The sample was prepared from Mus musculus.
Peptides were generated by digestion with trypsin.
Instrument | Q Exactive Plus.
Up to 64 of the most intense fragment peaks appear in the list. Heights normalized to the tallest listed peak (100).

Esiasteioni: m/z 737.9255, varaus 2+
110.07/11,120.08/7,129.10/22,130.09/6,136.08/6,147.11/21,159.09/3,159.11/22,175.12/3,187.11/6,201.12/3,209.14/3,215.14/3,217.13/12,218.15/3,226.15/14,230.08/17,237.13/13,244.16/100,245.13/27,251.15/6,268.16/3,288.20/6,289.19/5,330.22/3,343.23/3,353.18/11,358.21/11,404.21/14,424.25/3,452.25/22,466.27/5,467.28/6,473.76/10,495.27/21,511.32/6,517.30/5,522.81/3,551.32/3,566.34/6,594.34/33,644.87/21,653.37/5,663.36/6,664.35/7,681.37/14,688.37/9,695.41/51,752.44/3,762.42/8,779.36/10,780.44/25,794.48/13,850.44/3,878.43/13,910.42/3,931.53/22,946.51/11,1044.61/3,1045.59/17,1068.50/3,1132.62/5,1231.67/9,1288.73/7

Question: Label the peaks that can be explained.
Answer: 147.11 = y1 +K, 244.16 = y2 +P, 343.23 = y3 +V, 511.32 = y5 +PA, 695.41 = y7 +PS, 794.48 = y8 +V, 931.53 = y9 +H, 466.27 = y9^2, 1044.61 = y10 +I, 522.81 = y10^2, 1288.73 = y12 +PF, 644.87 = y12^2, 187.11 = b2 +SV, 681.37 = b6, 780.44 = b7 +V, 1132.62 = b11, 1231.67 = b12 +V, 129.10 = y1-H2O, 130.09 = y1-NH3, 226.15 = y2-H2O, 663.36 = b6-H2O, 762.42 = b7-H2O, 946.51 = b9-H2O, 473.76 = b9-H2O^2, 159.11 = a2, 653.37 = a6, 752.44 = a7, 209.14 = int. HV-CO, 217.13 = int. PF-CO, 237.13 = int. HV, 245.13 = int. PF, 251.15 = int. IH, 268.16 = int. PAV, 353.18 = int. PSPA, 358.21 = int. PFI, 452.25 = int. PSPAV, 495.27 = int. PFIH, 594.34 = int. PFIHV, 110.07 = immonium H, 120.08 = immonium F

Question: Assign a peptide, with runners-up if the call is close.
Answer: {"SVPFIHVPSPAVPK": "99%"}

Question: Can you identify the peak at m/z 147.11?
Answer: What appears at m/z 147.11 is y1, namely the last residue (K), charge 1+.

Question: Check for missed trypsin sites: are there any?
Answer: Missed sites: 0.